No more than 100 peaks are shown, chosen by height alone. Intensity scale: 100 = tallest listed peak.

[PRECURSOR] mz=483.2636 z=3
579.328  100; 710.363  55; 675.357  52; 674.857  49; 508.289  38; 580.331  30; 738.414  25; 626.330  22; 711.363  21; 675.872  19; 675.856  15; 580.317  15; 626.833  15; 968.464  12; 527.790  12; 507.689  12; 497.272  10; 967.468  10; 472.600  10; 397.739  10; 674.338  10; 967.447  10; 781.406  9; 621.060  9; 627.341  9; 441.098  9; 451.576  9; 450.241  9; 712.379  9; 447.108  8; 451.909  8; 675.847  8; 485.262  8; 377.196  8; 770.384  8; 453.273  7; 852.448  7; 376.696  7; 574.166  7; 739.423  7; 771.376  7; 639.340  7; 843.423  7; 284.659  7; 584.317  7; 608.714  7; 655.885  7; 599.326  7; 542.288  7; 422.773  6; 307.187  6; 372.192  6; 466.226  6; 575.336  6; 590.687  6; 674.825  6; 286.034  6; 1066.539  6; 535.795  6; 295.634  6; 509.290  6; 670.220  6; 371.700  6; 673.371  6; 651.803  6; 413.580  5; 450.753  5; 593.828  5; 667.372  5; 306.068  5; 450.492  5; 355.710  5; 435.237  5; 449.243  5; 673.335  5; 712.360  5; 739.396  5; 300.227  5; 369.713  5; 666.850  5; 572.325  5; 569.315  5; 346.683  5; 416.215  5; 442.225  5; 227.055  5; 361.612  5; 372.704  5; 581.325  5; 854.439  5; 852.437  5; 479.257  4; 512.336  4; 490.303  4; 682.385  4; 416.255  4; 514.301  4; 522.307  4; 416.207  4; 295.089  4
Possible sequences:
- VPGKVDAAMAGRIY: 99%
Mods: none; Chemical formula: C64H106N18O18S; Monoisotopic mass: 1446.7653 Da; Precursor mass error: +2.5 ppm; Bond coverage: 9 of 13; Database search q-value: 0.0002; From protein: Vitronectin (Vtn, P29788); Protein positions: 341-354; Stretches of unproven order: G3-K4, G11-Y14
Peak assignments: 369.713 (b8++), 416.207 (internal-MAGR), 435.237 (b9++), 450.241 (y13+++), 497.272 (internal-PGKVD), 508.289 (y4), 509.290 (y4 13C), 579.328 (y5), 580.331 (y5 13C), 626.330 (y12++), 626.833 (y12++ 13C), 627.341 (y12++ 13C2), 667.372 (b7), 674.857 (y13++), 675.357 (y13++ 13C), 675.856 (y13++ 13C2), 710.363 (y6), 711.363 (y6 13C), 712.360 (y6 13C2), 738.414 (b8), 739.423 (b8 13C), 781.406 (y7), 852.437 (y8), 967.468 (y9), 968.464 (y9 13C), 1066.539 (y10)

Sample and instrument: Source organism: Mus musculus. Sample conditions: material: liver; extract: endogenous peptide extract. Protease treatment was omitted before the peptides were measured. Instrument | timsTOF HT.